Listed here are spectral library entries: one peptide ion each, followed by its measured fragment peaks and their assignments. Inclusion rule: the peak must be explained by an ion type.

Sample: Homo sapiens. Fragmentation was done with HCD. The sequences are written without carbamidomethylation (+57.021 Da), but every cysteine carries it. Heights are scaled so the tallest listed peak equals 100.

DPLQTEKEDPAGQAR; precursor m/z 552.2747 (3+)
[175.120,17] y1
[185.092,27] a2
[213.087,23] b2
[246.157,5] y2
[300.167,31] y6++
[326.171,19] b3
[431.236,28] y4
[502.278,26] y5
[599.327,100] y6
[601.286,13] y11++
[656.317,15] y12-H2O++
[656.813,24] y12-NH3++
[665.322,16] y12++
[714.365,5] y7
[721.869,15] y13++
[843.395,17] y8
Match probability: 99%

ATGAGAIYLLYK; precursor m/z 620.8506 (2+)
[101.071,34] internal GA-CO
[129.066,23] internal GA
[129.102,74] y1-H2O
[130.086,37] y1-NH3
[136.075,47] imm. Y
[145.097,97] a2
[147.112,54] y1
[155.081,45] b2-H2O
[159.076,32] internal TG
[173.092,85] b2
[186.087,20] internal GAG
[212.102,100] b3-H2O
[230.113,49] b3
[257.123,17] internal GAGA
[277.155,25] internal IY
[310.176,60] y2
[390.237,29] internal IYL
[405.213,18] internal GAIY
[423.259,40] y3
[536.343,27] y4
[699.407,58] y5
[812.490,47] y6
[883.523,23] y7
[940.549,76] y8
[1068.609,64] y10
Match probability: 99%

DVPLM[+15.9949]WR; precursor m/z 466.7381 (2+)
[175.119,14] y1
[187.108,85] a2
[215.103,11] b2
[327.691,20] y5-CH4SO++
[359.690,100] y5++
[444.237,15] y3-CH4SO
[508.238,44] y3
[557.324,15] y4-CH4SO
[654.375,53] y5-CH4SO
[701.353,3] y5-NH3
[718.372,51] y5
Match probability: 90%

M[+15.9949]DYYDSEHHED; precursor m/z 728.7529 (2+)
[136.076,31] imm. Y
[263.070,80] b2
[400.149,24] y3
[426.134,100] b3
[491.198,21] internal SEHH
[537.206,24] y4
[753.274,30] y6
[868.305,72] y7
[1031.368,100] y8
Match probability: 99%